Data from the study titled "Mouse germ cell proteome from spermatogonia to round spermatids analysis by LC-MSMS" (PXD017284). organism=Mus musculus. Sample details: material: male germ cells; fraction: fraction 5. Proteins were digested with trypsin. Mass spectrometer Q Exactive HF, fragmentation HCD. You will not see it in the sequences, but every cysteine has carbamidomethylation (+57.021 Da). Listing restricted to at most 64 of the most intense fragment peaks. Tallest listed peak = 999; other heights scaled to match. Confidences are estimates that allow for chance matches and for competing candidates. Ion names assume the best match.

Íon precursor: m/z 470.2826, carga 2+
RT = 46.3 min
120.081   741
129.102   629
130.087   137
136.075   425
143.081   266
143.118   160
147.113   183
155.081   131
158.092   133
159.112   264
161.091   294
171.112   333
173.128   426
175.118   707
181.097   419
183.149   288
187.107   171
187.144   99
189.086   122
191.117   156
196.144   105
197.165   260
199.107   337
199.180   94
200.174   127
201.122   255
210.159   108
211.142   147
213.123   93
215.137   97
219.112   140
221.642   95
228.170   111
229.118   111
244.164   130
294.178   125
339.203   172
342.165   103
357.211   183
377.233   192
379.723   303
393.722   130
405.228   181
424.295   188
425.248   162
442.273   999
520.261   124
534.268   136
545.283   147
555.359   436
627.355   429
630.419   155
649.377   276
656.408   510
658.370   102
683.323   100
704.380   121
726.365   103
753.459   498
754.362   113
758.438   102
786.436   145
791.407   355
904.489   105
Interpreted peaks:
158.092 → y1-NH3+
159.112 → a2+
175.118 → y1+
187.107 → b2+
221.642 → y4++
377.233 → y7++
425.248 → y4-NH3+
442.273 → y4+
555.359 → y5+
656.408 → y6+
753.459 → y7+
Rank 1: VSPTLPGLR (high)
Elemental formula: C42H74N12O12
Monoisotopic mass: 938.5549 Da
Matched intensity: 28%
Backbone bonds with an ion: 5 of 8
Protein: A kinase anchor protein 11 (Akap11, E9Q777)